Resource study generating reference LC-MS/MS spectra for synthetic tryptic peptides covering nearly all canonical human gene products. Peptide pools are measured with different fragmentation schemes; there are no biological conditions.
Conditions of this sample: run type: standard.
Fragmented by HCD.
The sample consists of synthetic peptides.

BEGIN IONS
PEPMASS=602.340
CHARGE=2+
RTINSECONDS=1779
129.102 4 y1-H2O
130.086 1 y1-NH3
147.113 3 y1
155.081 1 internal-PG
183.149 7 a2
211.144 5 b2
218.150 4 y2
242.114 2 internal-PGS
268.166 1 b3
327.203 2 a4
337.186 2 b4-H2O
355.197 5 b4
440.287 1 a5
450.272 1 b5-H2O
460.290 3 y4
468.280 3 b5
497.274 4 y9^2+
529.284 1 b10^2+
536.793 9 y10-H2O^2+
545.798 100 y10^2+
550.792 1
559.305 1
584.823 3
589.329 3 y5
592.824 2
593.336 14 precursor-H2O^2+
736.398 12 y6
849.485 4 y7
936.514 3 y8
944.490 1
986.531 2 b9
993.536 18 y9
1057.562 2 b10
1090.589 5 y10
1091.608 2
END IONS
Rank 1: LPGSIFENKAK (almost certain)
Calculated mass: 1202.6659 Da
Intensity explained: 96%
Neutral mass: 1202.665 Da
Residues the ladder does not order: N8-K9